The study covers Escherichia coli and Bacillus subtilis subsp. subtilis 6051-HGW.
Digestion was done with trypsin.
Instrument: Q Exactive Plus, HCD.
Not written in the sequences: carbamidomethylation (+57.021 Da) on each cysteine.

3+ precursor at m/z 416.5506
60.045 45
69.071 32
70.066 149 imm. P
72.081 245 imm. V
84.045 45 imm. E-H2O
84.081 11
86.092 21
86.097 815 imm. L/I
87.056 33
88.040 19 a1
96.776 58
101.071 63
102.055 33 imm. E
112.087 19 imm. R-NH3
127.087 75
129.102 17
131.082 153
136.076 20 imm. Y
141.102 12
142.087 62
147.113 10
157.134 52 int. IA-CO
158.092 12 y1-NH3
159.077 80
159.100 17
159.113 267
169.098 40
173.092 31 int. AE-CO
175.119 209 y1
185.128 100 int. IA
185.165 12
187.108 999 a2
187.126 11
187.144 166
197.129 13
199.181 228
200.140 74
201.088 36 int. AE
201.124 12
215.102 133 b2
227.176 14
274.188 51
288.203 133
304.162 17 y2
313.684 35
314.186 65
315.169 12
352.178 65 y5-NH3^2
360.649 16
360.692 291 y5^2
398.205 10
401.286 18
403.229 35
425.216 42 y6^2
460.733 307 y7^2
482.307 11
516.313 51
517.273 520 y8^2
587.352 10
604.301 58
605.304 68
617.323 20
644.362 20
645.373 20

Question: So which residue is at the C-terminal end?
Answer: Arginine (R)

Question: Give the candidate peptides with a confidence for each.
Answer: DVIAEPYRER - almost certain

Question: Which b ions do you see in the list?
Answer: b2.

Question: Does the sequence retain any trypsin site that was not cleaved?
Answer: 1 left uncut: after R8.